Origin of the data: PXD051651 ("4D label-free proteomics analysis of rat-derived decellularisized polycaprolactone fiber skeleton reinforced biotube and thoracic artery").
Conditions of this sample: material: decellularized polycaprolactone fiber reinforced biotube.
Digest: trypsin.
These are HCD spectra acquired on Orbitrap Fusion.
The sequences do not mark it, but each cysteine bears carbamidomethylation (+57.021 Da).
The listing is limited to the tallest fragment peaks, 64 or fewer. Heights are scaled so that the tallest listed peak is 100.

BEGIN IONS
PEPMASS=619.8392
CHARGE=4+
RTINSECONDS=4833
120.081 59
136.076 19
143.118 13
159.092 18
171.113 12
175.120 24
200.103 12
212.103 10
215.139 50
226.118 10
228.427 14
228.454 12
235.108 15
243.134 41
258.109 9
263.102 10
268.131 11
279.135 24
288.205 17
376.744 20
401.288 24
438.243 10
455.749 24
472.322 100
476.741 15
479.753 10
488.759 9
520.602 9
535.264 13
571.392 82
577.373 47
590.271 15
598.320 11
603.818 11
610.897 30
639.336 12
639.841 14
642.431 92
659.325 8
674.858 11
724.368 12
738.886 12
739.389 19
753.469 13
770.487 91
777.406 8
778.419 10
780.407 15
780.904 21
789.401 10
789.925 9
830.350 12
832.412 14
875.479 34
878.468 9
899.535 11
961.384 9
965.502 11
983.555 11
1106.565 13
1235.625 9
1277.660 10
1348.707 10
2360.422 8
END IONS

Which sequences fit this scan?
LEGTLWGLHAQAAQTEQAVALLR [99%]

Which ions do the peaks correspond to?
175.120 y1, 288.205 y2, 401.288 y3, 472.322 y4, 571.392 y5, 642.431 y6, 770.487 y7, 899.535 y8, 243.134 b2, 603.818 b11²⁺, 1277.660 b12, 639.336 b12²⁺, 1348.707 b13, 674.858 b13²⁺, 738.886 b14²⁺, 789.401 b15²⁺, 753.469 y7-NH3, 983.555 y9-NH3, 739.389 b7-H2O, 780.407 b15-H2O²⁺, 780.904 b15-NH3²⁺, 215.139 a2, 143.118 internal-GL-CO, 171.113 internal-GL, 200.103 internal-AQ, 258.109 internal-EQ, 159.092 imm. W, 639.841 b12²⁺ iso1